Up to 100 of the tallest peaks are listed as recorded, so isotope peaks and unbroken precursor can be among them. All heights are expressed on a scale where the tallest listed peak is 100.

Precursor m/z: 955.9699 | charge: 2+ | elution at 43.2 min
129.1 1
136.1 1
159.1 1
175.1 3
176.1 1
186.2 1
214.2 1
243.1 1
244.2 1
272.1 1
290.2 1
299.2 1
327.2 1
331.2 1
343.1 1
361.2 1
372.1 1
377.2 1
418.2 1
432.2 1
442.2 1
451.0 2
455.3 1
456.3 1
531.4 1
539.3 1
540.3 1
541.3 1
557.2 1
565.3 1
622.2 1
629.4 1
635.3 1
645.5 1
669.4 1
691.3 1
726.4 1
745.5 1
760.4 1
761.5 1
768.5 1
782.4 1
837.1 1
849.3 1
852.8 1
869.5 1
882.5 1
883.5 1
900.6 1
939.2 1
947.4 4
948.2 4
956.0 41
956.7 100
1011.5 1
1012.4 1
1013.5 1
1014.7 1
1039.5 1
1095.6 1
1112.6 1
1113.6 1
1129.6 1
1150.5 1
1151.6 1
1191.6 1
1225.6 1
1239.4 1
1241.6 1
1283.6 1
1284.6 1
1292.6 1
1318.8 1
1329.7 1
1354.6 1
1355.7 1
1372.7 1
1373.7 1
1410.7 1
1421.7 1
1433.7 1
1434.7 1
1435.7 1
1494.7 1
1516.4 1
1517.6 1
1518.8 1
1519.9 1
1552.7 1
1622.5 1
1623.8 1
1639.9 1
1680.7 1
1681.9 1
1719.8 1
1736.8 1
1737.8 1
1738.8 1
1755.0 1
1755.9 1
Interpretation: NVYYELNDVRNIQDR (confidence 0.99)
Molecular formula: C82H127N25O28
Theoretical neutral mass: 1909.9282 Da
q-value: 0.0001
Order not shown by the fragments: N1-V2, N7-D8, V9-R10
Ion assignments:
mz,ion
136.1,Y immonium
175.1,y(1)
186.2,a(2)
214.2,b(2)
272.1,y(2)-H2O
290.2,y(2)
377.2,b(3)
418.2,y(3)
451.0,y(7)^2+
531.4,y(4)
540.3,b(4)
541.3,b(4) iso1
565.3,y(9)^2+
622.2,y(10)^2+
645.5,y(5)
669.4,b(5)
782.4,b(6)
849.3,y(13)^2+
882.5,y(7)-H2O
883.5,y(7)-NH3
900.6,y(7)
947.4,precursor-H2O^2+
1011.5,b(8)
1012.4,b(8) iso1
1112.6,y(9)-NH3
1129.6,y(9)
1225.6,y(10)-NH3
1354.6,y(11)-NH3
1736.8,b(14)
1737.8,b(14) iso1

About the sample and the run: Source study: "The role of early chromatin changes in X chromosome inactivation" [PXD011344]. The sample was sourced from Mus musculus. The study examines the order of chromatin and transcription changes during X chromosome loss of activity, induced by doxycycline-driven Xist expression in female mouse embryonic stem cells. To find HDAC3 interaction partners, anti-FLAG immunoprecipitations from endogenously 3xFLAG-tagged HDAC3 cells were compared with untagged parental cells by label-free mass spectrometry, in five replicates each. Protease: trypsin. Recorded with HCD fragmentation (instrument: Orbitrap Fusion). Fragments were measured at unit resolution, so match them within 0.5 m/z.